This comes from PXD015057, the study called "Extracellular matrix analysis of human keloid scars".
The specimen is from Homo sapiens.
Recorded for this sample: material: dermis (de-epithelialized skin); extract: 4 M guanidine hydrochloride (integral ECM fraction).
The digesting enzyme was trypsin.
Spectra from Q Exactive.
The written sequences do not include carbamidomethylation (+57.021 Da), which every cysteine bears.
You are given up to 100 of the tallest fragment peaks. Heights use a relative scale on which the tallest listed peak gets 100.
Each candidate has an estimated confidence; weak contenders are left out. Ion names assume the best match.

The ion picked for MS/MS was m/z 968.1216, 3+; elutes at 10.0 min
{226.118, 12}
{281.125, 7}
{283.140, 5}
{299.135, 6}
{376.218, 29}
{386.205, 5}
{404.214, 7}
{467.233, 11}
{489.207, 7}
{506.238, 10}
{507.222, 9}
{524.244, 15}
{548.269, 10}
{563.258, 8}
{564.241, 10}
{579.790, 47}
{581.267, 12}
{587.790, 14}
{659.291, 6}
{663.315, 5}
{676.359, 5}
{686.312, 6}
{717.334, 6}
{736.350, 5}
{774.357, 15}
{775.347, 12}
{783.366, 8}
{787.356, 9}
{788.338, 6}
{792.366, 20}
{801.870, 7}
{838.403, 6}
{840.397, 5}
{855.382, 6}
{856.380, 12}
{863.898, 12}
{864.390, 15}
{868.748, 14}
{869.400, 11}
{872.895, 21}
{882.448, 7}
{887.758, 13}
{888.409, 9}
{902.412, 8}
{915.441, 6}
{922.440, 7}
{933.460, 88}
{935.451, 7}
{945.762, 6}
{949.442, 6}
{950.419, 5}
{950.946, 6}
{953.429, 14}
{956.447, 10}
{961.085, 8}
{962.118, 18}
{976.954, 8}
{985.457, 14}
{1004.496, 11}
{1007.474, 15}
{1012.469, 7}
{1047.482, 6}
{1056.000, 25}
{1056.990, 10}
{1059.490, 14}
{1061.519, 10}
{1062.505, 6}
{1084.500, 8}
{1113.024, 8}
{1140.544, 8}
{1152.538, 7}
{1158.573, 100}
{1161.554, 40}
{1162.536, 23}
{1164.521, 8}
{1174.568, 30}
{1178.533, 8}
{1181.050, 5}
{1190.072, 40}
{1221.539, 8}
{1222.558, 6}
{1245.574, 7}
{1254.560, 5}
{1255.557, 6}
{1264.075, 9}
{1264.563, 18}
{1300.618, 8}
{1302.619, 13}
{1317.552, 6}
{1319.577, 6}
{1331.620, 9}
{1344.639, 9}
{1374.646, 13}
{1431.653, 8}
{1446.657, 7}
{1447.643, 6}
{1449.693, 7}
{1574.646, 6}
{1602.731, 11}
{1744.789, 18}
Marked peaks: 376.218 [y4] | 548.269 [y6] | 676.359 [y7] | 933.460 [y10] | 467.233 [y10 2+] | 1004.496 [y11] | 1061.519 [y12] | 1158.573 [y13] | 579.790 [y13 2+] | 1344.639 [y15] | 1431.653 [y16] | 1602.731 [y18] | 801.870 [y18 2+] | 922.440 [y20 2+] | 950.946 [y21 2+] | 1007.474 [y22 2+] | 1056.000 [y23 2+] | 1084.500 [y24 2+] | 1113.024 [y25 2+] | 1161.554 [y26 2+] | 1190.072 [y27 2+] | 1302.619 [y29 2+] | 887.758 [y30 3+] | 1374.646 [y31 2+] | 299.135 [b4] | 524.244 [b6] | 581.267 [b7] | 792.366 [b10] | 1059.490 [b13] | 1300.618 [b15] | 736.350 [b17 2+] | 1744.789 [b20] | 872.895 [b20 2+] | 985.457 [b23 2+] | 1264.075 [b29 2+] | 915.441 [y10-H2O] | 1047.482 [y23-NH3 2+] | 1152.538 [y26-H2O 2+] | 1181.050 [y27-H2O 2+] | 1245.574 [y28-NH3 2+] | 281.125 [b4-H2O] | 506.238 [b6-H2O] | 507.222 [b6-NH3] | 563.258 [b7-H2O] | 564.241 [b7-NH3] | 717.334 [b9-H2O] | 774.357 [b10-H2O] | 863.898 [b20-H2O 2+] | 864.390 [b20-NH3 2+] | 1255.557 [b29-NH3 2+] | 962.118 [p-H2O 3+] | 226.118 [internal-PQ] | 283.140 [internal-GPQ] | 386.205 [internal-P[Oxidation]GSK]
Best match: GPSGPQGPGGPP[Oxidation]GP[Oxidation]KGNSGEPGAP[Oxidation]GSKGDTGAK
Est. probability: 75%
Precursor neutral mass: 2901.343 Da